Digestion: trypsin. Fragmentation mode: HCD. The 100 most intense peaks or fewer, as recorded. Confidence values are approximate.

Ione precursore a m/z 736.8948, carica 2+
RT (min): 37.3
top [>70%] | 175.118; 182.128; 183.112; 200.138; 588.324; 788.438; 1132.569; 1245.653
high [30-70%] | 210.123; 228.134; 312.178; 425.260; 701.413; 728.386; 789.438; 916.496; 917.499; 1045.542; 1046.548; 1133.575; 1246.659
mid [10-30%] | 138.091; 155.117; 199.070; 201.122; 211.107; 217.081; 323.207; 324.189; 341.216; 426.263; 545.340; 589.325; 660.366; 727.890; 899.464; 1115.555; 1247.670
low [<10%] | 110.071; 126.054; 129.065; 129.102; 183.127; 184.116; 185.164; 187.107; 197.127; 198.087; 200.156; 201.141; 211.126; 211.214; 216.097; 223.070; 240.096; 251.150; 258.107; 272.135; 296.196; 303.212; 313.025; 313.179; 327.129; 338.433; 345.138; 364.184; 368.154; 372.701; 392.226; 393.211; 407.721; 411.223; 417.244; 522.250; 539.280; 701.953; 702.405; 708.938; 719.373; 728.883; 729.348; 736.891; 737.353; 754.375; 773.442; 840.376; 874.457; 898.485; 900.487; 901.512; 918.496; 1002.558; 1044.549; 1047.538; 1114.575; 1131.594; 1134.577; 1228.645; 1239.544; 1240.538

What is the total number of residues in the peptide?
Residues: 12.

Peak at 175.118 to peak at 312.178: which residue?
For a gap of 137.060, the match is histidine (H), with residue mass 137.059.

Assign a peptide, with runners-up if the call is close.
QVLSQ[Deamidated]QSLYLHR (confident, 99%)

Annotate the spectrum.
110.07: Imm-H
175.12: y1
183.11: LS-H2O internal
184.12: LS-H2O internal iso1
198.09: QS-H2O internal
199.07: SQ[Deamidated]-H2O internal
200.14: a2
201.12: LS internal
201.14: a2 iso1
210.12: b2-H2O
211.11: b2-NH3
211.13: b2-H2O iso1
216.10: QS internal
217.08: SQ[Deamidated] internal
228.13: b2
251.15: LH internal
258.11: Q[Deamidated]Q internal
312.18: y2
313.18: y2 iso1
323.21: b3-H2O
324.19: b3-NH3
327.13: SQ[Deamidated]Q-H2O internal
341.22: b3
345.14: SQ[Deamidated]Q internal
364.18: SLY internal
411.22: b4-NH3
425.26: y3
426.26: y3 iso1
539.28: b5-H2O
588.32: y4
589.33: y4 iso1
701.41: y5
727.89: precursor-H2O++
728.39: precursor-NH3++
728.88: precursor-NH3++ iso1
736.89: precursor++
754.38: b7-H2O
788.44: y6
789.44: y6 iso1
898.49: y7-H2O
899.46: y7-NH3
916.50: y7
917.50: y7 iso1
918.50: y7 iso2
1045.54: y8
1046.55: y8 iso1
1132.57: y9
1133.58: y9 iso1
1134.58: y9 iso2
1245.65: y10
1246.66: y10 iso1
1247.67: y10 iso2

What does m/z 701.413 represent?
m/z 701.413 is y5: the last 5 residues (LYLHR), charge 1+.

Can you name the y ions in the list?
y1, y2, y3, y4, y5, y6, y7, y8, y9 and y10.

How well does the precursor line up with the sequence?
The computed m/z is 736.8964; the error is therefore -2.2 ppm.